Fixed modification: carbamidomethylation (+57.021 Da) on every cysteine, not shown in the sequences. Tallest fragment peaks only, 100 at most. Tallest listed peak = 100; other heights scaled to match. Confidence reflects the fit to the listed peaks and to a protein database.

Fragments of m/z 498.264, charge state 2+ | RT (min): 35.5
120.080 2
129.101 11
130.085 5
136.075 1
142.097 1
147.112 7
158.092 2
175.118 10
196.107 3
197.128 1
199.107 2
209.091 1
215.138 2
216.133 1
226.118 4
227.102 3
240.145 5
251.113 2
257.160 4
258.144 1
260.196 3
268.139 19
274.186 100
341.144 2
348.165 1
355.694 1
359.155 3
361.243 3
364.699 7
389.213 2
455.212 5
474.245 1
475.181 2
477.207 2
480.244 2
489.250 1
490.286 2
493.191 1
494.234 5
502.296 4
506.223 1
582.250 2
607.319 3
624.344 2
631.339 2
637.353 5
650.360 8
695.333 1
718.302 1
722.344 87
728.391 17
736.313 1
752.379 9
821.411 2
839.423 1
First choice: [Gln->pyro-Glu]-QRPELDVR
Match probability: 99%
Mods: cyclisation to pyroglutamate on the N-terminus
Elemental formula: C42H70N14O14
Bonds covered: 6 of 7
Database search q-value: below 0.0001
Residues whose order the peaks leave open: Q1-R2
Annotation: 158.092 [y1-NH3+]; 175.118 [y1+]; 199.107 [int PE-CO]; 209.091 [int PE-H2O]; 227.102 [int PE]; 240.145 [a2+]; 251.113 [b2-NH3+]; 257.160 [y2-NH3+]; 268.139 [b2+]; 274.186 [y2+]; 348.165 [b3-NH3+]; 355.694 [y6-H2O++]; 364.699 [y6++]; 389.213 [y3+]; 455.212 [int PELD]; 477.207 [b4-NH3+]; 494.234 [b4+]; 502.296 [y4+]; 607.319 [b5+]; 631.339 [y5+]; 722.344 [b6+]; 728.391 [y6+]; 821.411 [b7+]

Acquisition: The sample was digested using trypsin. The peptide ions were fragmented by HCD; the mass spectrometer was Orbitrap Fusion Lumos.